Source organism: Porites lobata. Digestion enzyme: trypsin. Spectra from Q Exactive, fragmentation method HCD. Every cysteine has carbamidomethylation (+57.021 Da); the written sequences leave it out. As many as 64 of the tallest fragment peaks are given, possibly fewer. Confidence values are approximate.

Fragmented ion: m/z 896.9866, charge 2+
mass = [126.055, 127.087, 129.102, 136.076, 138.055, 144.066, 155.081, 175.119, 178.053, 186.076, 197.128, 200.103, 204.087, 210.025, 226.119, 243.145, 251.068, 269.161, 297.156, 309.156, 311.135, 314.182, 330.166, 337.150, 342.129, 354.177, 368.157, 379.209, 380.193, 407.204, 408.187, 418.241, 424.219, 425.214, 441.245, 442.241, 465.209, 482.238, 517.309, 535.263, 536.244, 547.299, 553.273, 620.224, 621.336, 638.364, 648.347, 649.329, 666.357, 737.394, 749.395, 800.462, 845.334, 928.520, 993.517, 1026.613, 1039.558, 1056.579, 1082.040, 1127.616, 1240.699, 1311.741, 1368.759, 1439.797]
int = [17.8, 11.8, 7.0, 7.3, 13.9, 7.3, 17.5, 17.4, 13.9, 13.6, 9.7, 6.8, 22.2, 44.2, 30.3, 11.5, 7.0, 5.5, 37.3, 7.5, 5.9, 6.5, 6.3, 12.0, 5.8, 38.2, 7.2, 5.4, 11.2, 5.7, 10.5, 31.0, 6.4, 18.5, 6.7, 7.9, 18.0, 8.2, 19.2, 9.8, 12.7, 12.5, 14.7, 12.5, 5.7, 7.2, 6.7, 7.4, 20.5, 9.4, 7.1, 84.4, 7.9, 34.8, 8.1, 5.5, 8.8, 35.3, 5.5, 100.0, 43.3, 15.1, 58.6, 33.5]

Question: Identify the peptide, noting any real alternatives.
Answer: GPAQAGAIAQQPSVVGSVR - 0.99

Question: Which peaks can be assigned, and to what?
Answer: y11 (1127.616), y8 (800.462), y14 (1368.759), y12 (1240.699), b4 (354.177), internal PAQ (297.156), y10 (1056.579), y9 (928.520), y15 (1439.797), y4 (418.241), b3 (226.119), b8 (666.357), y5 (517.309), b5 (425.214), b6-NH3 (465.209), b2 (155.081), y1 (175.119), y13 (1311.741), b7 (553.273), b7-NH3 (536.244), b4-NH3 (337.150), a2 (127.087), b5-NH3 (408.187), b7-H2O (535.263), b9 (737.394), y10-NH3 (1039.558), b6 (482.238), b11 (993.517), b8-NH3 (649.329), a8 (638.364), internal AQ (200.103), b8-H2O (648.347), internal IAQQ (441.245), b5-H2O (407.204)

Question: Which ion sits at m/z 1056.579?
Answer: mz=1056.579; ion=y10; description=the last 10 residues (QQPSVVGSVR), charge 1+

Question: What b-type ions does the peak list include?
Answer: b2, b3, b4, b5, b6, b7, b8, b9 and b11.